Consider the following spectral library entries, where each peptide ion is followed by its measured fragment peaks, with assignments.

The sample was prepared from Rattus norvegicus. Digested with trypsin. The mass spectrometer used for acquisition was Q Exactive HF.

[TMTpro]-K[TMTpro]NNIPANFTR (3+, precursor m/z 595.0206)
110.071 5
120.081 6 imm F
136.076 3
175.119 14 y1
230.170 11
232.177 3
233.180 8
283.140 5
305.214 11 whole tag
323.225 5
388.288 4
442.273 4
451.320 9
491.293 4
538.353 3
571.317 6
688.341 6 y6-17
698.382 7
705.368 46 y6
737.516 4 b1
802.946 13
805.460 7
808.478 4
851.559 3 b2
884.461 4
890.555 5
893.566 5
918.549 6
921.562 6
932.493 6 y8
937.606 4 a3
965.602 21 b3
1027.532 11
1029.530 11
1031.542 50
1046.538 12 y9
1050.691 13 a4
1078.686 16 b4
1246.775 4 b6
1360.820 6 b7
1389.734 9
1396.761 8
1443.747 15
1450.775 7
1453.780 6
1460.775 18
1462.773 57
1466.796 9
1468.797 28
1470.804 18
1471.804 20
1489.770 13
1493.782 5
1497.794 6
1534.855 3
1553.884 6
1621.908 94
1625.921 100
1634.893 6
1651.911 7
1765.018 6
1782.043 38
2055.050 24
2215.177 4
Est. probability: 0.99